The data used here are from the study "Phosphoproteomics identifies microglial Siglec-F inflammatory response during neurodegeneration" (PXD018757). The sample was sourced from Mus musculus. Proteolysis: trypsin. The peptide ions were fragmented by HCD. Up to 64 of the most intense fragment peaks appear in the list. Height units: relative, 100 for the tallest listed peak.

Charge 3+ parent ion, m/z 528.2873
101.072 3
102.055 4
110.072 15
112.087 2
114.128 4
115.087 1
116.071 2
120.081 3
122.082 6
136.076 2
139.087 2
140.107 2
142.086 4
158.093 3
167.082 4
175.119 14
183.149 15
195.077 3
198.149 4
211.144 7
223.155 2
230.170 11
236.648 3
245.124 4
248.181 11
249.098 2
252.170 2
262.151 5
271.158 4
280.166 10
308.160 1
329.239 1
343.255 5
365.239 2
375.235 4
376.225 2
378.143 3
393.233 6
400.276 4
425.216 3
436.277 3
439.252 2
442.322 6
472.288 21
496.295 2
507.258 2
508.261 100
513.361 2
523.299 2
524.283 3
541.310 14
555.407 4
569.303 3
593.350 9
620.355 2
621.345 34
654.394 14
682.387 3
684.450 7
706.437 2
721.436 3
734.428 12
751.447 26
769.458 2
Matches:
1. [TMT6plex]-YDILPLS[Phospho]PLSR: 99%
Modified residues: a TMT 6/10/11-plex tag on the N-terminus and phosphorylation on S7 | Molecular formula: C67[13C]4H117N15[15N]O22P | Calculated monoisotopic mass: 1581.8371 Da | Share of listed intensity explained: 70% | Backbone bonds with an ion: 8 of 10 | Taxon: Mus musculus | Observed mass: 1581.840 Da
Labelled peaks:
508.26,b(2)+
621.35,b(3)+
751.45,y(7)-H3PO4+
472.29,y(4)+
183.15,int(LP-CO)
654.39,y(6)-H3PO4+
541.31,y(5)-H3PO4+
175.12,y(1)+
734.43,b(4)+
230.17,intact tag
593.35,a(3)+
211.14,int(LP)
393.23,b(1)+
262.15,y(2)+
245.12,y(2)-NH3+
375.24,y(3)+
271.16,y(5)-H3PO4++
378.14,int(PLS[Phospho])
236.65,y(4)++
425.22,y(7)++
158.09,y(1)-NH3+
706.44,a(4)+
112.09,immonium R-NH3
376.23,y(7)-H3PO4++
136.08,immonium Y
439.25,int(DILP)
365.24,a(1)+